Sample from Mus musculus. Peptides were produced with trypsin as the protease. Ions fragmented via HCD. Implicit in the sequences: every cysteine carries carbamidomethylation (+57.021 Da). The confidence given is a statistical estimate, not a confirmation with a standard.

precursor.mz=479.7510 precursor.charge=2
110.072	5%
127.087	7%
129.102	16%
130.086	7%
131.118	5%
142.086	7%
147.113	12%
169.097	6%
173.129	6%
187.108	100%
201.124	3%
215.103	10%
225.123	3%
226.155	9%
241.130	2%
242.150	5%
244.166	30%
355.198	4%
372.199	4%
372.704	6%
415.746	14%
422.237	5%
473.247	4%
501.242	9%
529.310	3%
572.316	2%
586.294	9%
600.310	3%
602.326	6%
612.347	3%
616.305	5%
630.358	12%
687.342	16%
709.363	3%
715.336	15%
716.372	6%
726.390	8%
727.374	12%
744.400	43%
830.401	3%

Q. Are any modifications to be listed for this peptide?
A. No, none.

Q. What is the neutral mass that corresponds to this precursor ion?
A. 957.487 Da, found by subtracting 1.00728 from the m/z and multiplying the difference by 2.

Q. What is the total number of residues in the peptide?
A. Its length is 8 residues.

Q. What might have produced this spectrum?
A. DVNTREPK
Certainty: confident
Lower-ranked matches: none in contention

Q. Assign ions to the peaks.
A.
129.102: y1-H2O
130.086: y1-NH3
147.113: y1
187.108: a2
215.103: b2
226.155: y2-H2O
244.166: y2
355.198: y3-H2O
372.199: internal NTR
372.704: y6 2+
422.237: y7 2+
501.242: internal NTRE
529.310: y4
586.294: b5
612.347: y5-H2O
630.358: y5
687.342: a6
715.336: b6
726.390: y6-H2O
727.374: y6-NH3
744.400: y6